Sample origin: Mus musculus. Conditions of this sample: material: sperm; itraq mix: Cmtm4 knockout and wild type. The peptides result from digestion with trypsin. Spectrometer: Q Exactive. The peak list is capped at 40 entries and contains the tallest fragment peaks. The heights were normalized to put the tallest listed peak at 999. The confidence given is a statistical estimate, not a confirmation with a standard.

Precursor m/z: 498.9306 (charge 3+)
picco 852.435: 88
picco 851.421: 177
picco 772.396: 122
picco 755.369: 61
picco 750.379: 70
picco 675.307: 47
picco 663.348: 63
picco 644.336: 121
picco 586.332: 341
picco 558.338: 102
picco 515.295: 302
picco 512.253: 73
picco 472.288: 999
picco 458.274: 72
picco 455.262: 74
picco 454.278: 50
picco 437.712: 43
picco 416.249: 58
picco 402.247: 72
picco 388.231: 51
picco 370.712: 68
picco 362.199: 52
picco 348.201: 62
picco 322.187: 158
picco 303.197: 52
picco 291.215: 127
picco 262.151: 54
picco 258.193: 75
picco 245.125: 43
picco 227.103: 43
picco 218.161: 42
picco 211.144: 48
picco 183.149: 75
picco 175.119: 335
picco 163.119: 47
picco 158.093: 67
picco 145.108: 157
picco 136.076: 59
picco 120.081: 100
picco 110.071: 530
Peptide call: [iTRAQ4plex]-IAEGAHQGDPLSR
ID confidence: confident
Molecular formula: C60[13C]3H103N20[15N]O21; Calculated mass: 1493.7708 Da; Explained intensity: 72%; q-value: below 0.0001
Fragment ions: 175.119 y1 | 262.151 y2 | 472.288 y4 | 644.336 y6 | 772.396 y7 | 258.193 b1 | 458.274 b3 | 515.295 b4 | 586.332 b5 | 362.199 b6²⁺ | 512.253 b9²⁺ | 158.093 y1-NH3 | 245.125 y2-NH3 | 454.278 y4-H2O | 455.262 y4-NH3 | 755.369 y7-NH3 | 558.338 a5 | 183.149 internal PL-CO | 211.144 internal PL | 110.071 immonium H | 145.108 tag ion